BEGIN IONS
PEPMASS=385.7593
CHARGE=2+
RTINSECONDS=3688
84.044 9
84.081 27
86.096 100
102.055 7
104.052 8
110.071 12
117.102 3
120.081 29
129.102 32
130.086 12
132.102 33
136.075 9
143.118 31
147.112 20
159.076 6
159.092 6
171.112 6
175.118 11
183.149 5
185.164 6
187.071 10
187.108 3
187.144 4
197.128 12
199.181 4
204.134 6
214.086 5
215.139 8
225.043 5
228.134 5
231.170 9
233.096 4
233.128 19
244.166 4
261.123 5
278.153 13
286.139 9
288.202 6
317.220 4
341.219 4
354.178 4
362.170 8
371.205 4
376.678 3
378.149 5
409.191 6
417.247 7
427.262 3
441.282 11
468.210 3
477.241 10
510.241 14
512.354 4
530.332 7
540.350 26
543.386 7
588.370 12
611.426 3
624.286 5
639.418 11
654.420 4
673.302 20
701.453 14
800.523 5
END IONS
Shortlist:
  VQLLLGK | 70%
  NLLLLGK | 25%
Different peptides fit this precursor.
Fragment ions, assuming the first: 84.04 Q-NH3 immonium, 84.08 K-NH3 immonium, 86.10 L/I immonium, 129.10 y1-H2O, 130.09 y1-NH3, 147.11 y1, 187.11 y2-NH3, 204.13 y2, 228.13 b2, 317.22 y3, 341.22 b3, 543.39 y5, 654.42 y6-NH3

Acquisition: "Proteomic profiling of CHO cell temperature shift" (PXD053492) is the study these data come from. Sample from Cricetulus griseus. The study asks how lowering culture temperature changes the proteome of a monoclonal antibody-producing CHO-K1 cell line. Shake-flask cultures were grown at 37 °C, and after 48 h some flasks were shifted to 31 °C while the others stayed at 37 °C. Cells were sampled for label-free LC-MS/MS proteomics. Recorded for this sample: strain: CHO-K1 (monoclonal antibody producing); material: cells; medium: SFM-II; treatment: temperature shift to 31 °C. Digested with trypsin. MS2 spectra: HCD, acquired on Orbitrap Eclipse.